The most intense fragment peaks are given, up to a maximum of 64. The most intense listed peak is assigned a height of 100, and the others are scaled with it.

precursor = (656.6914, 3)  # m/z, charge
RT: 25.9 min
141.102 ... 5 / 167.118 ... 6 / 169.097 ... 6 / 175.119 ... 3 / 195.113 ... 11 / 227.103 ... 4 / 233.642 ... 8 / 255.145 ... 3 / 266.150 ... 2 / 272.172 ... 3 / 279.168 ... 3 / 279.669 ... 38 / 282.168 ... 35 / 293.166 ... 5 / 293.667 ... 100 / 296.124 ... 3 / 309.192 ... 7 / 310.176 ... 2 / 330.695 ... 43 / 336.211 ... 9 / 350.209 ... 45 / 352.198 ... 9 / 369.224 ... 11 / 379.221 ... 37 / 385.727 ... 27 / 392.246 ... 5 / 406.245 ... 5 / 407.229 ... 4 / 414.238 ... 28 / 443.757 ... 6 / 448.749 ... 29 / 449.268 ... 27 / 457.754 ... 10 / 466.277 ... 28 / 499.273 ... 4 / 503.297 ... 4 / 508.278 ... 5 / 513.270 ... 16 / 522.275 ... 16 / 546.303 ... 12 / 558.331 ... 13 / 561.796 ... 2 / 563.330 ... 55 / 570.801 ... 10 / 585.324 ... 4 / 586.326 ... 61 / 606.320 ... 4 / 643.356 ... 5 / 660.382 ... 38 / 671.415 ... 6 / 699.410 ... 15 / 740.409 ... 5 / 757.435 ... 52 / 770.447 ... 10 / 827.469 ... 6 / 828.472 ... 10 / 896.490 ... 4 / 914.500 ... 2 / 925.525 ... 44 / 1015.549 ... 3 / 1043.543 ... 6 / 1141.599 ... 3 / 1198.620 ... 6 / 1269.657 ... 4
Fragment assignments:
ion	m/z
int PA-CO	141.102
int PP-CO	167.118
int PA	169.097
y1	175.119
int PP	195.113
int EP	227.103
y4++	233.642
y2-NH3	255.145
int PAP	266.150
y2	272.172
y5++	282.168
b3++	293.667
y6++	330.695
b4++	350.209
y3-NH3	352.198
y3	369.224
y7++	379.221
b5++	385.727
b1	392.246
b6++	414.238
b7-H2O++	448.749
b2	449.268
b7++	457.754
y4	466.277
b8-H2O++	513.270
b8++	522.275
y5-NH3	546.303
a3	558.331
b9-H2O++	561.796
y5	563.330
b9++	570.801
b3	586.326
b10++	606.320
y6-NH3	643.356
y6	660.382
a4	671.415
b4	699.410
y7-NH3	740.409
y7	757.435
b5	770.447
b6	827.469
y8	828.472
b7-H2O	896.490
b7	914.500
y9	925.525
a8	1015.549
b8	1043.543
y11	1141.599
y12	1198.620
y13	1269.657
Shortlist:
- [TMTpro]-SGHLAGSEPAPPPPPPR (confident, 99%)
PTMs: a TMTpro tag on the N-terminus
Monoisotopic mass: 1967.0549 Da
Matched intensity: 90%
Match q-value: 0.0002
Protein match: Catenin delta 2 (Ctnnd2, F1M787)
Taxon: Rattus norvegicus
Measured neutral mass: 1967.052 Da
Order not fixed by the main ion series: none

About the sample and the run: Sample: Rattus norvegicus. The sample: material: whole brain. Digestion was done with trypsin. MS2 spectra: HCD, acquired on Orbitrap Fusion.